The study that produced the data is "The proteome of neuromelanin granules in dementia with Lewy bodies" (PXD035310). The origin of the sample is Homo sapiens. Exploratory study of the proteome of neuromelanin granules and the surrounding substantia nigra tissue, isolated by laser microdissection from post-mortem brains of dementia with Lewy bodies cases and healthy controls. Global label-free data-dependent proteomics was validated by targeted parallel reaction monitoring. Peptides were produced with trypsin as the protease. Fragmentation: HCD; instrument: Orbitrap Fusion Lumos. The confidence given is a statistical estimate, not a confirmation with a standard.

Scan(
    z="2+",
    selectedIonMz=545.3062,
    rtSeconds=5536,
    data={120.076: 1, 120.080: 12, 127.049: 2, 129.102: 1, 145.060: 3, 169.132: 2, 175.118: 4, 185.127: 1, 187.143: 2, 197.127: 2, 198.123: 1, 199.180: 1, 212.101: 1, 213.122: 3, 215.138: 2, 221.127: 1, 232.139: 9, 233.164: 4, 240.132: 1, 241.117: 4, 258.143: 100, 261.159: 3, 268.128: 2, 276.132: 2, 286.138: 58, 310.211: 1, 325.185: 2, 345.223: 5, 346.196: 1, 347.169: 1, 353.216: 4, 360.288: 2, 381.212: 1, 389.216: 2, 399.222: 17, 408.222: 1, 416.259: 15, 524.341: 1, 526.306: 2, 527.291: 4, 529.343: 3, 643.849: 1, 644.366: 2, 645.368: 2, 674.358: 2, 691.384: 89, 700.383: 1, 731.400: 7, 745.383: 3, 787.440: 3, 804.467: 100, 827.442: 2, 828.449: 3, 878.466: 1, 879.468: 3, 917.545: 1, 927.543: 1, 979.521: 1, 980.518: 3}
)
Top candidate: [+57.0215]-DLLFQALGR (prob. 0.65); else D[+57.0215]LLFQALGR (prob. 0.20)
From protein: Phenylalanine--tRNA ligase beta subunit (FARSB, Q9NSD9)
Taxon: Homo sapiens
Precursor neutral mass: 1088.598 Da
Identified fragments (first sequence):
ion	m/z
immonium F	120.080
a1	145.060
y1	175.118
internal AL	185.127
y2	232.139
internal LF-CO	233.164
a2	258.143
internal LF	261.159
b2-H2O	268.128
internal FQ	276.132
b2	286.138
y3	345.223
y6 2+	346.196
internal FQA	347.169
b3-H2O	381.212
internal LFQ	389.216
b3	399.222
y4	416.259
y5-NH3	527.291
y6	691.384
b6	745.383
y7-NH3	787.440
y7	804.467
y8	917.545